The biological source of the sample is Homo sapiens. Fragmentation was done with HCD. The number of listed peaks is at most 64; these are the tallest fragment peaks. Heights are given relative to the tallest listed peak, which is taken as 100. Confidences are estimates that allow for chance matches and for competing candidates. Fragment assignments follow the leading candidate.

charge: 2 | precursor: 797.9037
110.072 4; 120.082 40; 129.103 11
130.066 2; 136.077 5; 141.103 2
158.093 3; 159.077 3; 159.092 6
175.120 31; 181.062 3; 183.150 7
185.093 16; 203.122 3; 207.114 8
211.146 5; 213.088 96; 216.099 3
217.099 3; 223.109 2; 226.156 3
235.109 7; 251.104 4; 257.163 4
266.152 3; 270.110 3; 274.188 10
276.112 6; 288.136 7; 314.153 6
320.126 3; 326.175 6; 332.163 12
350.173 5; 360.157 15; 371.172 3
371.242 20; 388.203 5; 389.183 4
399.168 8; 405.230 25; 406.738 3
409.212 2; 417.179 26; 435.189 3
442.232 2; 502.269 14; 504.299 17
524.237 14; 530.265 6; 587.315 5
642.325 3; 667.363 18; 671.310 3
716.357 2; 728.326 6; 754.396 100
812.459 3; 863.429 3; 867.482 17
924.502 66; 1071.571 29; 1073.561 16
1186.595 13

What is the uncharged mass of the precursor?
The m/z less the proton mass (1.00728), all multiplied by 2, is 1593.793 Da.

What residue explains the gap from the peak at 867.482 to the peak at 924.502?
The peaks are 57.020 apart, matching glycine (G) with residue mass 57.021.

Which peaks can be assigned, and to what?
754.40 (y6) | 213.09 (PD internal) | 924.50 (y8) | 120.08 (imm. F) | 175.12 (y1) | 1071.57 (y9) | 417.18 (PDFG internal) | 405.23 (y3) | 667.36 (y5) | 504.30 (y4) | 867.48 (y7) | 185.09 (PD-CO internal) | 360.16 (PDF internal) | 524.24 (b5) | 1186.60 (y10) | 332.16 (SYV-H2O internal) | 274.19 (y2) | 183.15 (LP-CO internal) | 728.33 (b7) | 326.18 (LPD internal) | 530.27 (PDFGI internal) | 388.20 (y3-NH3) | 350.17 (SYV internal) | 136.08 (imm. Y) | 211.15 (LP internal) | 257.16 (y2-NH3) | 251.10 (SY internal) | 158.09 (y1-NH3) | 181.06 (b2-H2O) | 642.33 (y11++) | 320.13 (DFG internal) | 671.31 (b6) | 223.11 (SY-CO internal) | 409.21 (b4)

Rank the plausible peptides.
1. (pyro)-QSLPDFGISYVMVR: 0.99

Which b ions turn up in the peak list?
b4, b5, b6 and b7.